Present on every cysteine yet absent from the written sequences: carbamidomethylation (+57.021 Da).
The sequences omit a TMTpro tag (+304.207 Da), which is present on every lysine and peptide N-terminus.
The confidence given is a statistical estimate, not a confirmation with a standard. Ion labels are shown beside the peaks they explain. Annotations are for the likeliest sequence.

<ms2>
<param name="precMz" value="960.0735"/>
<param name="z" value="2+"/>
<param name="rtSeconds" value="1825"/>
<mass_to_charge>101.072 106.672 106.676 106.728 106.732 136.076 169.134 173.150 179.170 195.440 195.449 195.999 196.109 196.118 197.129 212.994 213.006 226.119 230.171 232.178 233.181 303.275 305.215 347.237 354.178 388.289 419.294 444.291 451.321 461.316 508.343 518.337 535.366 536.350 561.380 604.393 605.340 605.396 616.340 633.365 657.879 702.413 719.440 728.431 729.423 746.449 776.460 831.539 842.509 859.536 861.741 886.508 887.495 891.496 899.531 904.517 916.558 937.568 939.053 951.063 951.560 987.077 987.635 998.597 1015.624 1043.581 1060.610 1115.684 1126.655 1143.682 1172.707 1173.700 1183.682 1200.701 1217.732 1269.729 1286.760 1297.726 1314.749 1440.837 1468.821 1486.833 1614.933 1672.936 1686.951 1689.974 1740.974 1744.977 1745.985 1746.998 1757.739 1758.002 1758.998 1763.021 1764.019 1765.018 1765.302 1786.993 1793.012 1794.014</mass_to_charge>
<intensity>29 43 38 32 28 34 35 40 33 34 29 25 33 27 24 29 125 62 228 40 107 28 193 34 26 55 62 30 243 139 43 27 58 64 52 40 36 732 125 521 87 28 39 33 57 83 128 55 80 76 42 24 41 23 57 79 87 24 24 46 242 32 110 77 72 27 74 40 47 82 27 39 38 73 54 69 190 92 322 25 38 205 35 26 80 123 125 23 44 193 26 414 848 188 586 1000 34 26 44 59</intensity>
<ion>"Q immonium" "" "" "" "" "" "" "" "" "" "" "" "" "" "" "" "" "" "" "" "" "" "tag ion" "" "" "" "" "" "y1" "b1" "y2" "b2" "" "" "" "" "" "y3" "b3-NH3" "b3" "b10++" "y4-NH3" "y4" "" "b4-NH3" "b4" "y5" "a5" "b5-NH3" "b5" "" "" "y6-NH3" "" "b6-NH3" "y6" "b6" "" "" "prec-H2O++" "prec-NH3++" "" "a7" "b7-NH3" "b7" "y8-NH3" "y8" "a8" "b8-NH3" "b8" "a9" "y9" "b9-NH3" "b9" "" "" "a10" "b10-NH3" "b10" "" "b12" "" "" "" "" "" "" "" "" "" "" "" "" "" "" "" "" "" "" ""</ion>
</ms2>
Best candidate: RGDIIGVQGNPGK
Estimated probability: 99%
Elemental formula: C71[13C]14H145N21[15N]4O24
Theoretical neutral mass: 1918.1245 Da
Error: +4.1 ppm
Backbone bonds with an ion: 12 of 12
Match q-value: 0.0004
Protein match: Lysine--tRNA ligase (KARS1, Q15046)
Protein positions: 178-190
Taxon: Homo sapiens
Precursor neutral mass: 1918.132 Da
Order not shown by the fragments: none

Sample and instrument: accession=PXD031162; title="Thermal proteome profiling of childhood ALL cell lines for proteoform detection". Source organism: Homo sapiens. Conditions of this sample: material: cells; health: childhood B cell precursor acute lymphoblastic leukemia; extract: soluble protein after heat treatment; fraction: 56. Digestion: trypsin. The mass spectrometer used was Q Exactive HF, with HCD as the fragmentation method.